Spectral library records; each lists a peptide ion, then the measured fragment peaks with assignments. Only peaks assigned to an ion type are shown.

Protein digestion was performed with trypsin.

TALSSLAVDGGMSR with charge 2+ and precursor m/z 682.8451
145.097 Th / 30 "a2"
244.140 Th / 14 "y2-H2O"
507.234 Th / 56 "y5"
622.259 Th / 41 "y6"
721.328 Th / 60 "y7"
792.367 Th / 100 "y8"
905.450 Th / 42 "y9"
992.483 Th / 60 "y10"
1079.515 Th / 99 "y11"
1192.608 Th / 31 "y12"
Match probability: 99%